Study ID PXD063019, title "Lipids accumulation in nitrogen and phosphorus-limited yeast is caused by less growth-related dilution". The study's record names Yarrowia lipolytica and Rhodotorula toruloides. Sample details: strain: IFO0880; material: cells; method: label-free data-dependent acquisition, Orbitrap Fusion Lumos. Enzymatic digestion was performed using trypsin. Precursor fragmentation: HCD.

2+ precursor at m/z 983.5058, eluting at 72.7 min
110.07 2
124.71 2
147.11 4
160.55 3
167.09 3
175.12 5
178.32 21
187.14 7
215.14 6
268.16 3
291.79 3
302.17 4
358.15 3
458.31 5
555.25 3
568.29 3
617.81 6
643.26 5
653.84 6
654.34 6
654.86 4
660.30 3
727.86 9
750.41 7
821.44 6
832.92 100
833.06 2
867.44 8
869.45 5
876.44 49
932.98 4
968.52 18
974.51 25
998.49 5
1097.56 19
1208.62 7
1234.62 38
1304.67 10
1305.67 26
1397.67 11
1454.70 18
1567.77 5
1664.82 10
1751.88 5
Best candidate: TLSPLGYHEFAYEAVLR (60%) / TISPLGYHEFAYEAVLR (35%)
Neutral mass: 1964.997 Da
Marked peaks for the leading candidate: [(175.12, "y1 +R"), (458.31, "y4 +AVL"), (750.41, "y6 +YE"), (821.44, "y7 +A"), (968.52, "y8 +F"), (1097.56, "y9 +E"), (1234.62, "y10 +H"), (617.81, "y10^2"), (1397.67, "y11 +Y"), (1454.70, "y12 +G"), (727.86, "y12^2"), (1567.77, "y13 +L"), (1664.82, "y14 +P"), (832.92, "y14^2"), (1751.88, "y15 +S"), (876.44, "y15^2"), (932.98, "y16^2 +L"), (215.14, "b2 +TL"), (302.17, "b3 +S"), (869.45, "b8"), (998.49, "b9 +E"), (867.44, "y15-H2O^2"), (187.14, "a2"), (974.51, "precursor-H2O^2"), (268.16, "int. PLG"), (358.15, "int. GYH"), (568.29, "int. PLGYH"), (110.07, "imm(H)")]